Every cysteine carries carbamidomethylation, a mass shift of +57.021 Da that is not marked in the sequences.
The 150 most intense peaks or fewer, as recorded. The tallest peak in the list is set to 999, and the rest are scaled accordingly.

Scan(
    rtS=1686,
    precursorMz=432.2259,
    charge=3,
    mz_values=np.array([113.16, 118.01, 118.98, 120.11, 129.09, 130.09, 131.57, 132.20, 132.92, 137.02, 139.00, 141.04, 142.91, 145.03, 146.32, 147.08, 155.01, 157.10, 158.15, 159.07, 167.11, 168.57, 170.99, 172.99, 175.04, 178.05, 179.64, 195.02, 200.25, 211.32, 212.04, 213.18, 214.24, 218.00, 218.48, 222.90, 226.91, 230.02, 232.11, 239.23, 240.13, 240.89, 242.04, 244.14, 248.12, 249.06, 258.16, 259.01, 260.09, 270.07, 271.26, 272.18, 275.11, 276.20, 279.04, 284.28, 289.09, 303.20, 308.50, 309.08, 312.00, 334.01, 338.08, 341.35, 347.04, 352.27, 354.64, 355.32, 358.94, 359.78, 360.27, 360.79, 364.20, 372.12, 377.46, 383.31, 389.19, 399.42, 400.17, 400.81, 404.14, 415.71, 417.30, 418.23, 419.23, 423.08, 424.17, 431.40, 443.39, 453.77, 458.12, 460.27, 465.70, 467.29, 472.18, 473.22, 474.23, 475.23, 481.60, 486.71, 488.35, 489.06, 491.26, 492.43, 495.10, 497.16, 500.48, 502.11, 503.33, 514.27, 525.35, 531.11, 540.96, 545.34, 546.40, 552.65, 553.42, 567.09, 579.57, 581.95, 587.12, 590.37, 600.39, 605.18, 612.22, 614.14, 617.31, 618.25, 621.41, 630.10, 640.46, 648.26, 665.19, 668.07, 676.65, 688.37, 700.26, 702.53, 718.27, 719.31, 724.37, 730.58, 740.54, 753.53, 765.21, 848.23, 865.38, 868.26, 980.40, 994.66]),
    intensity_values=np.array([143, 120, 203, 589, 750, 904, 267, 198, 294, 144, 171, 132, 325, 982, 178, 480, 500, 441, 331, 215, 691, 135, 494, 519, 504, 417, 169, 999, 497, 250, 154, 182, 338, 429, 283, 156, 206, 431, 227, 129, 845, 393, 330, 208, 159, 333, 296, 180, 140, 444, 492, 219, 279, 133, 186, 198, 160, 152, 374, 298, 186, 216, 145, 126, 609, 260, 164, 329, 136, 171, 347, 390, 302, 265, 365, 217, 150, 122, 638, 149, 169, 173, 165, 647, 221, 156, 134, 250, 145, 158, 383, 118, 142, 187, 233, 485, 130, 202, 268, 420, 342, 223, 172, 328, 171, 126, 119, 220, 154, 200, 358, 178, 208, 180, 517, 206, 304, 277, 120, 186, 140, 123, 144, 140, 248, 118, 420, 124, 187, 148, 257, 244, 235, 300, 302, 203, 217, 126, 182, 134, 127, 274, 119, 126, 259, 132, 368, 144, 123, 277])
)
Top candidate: ATQEFTAKAEAK
Reliability: high
Mods: none
Formula: C56H91N15O20
Theoretical neutral mass: 1293.6565 Da
Explained intensity: 17%
Backbone bonds with an ion: 9 of 11
Species: Mus musculus
Precursor neutral mass: 1293.656 Da
Residues whose order the peaks leave open: A1-T2, Q3-E4
Assignments:
mz,ion
147.08,y1
218.00,y2
347.04,y3
418.23,y4
546.40,y5
617.31,y6
718.27,y7
359.78,y7^2+
865.38,y8
172.99,b2
129.09,y1-18
145.03,a2
120.11,immonium F
419.23,y4 iso1
618.25,y6 iso1

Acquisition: Source species: Mus musculus. The sample was digested using trypsin. Fragment tolerance: 0.5 m/z.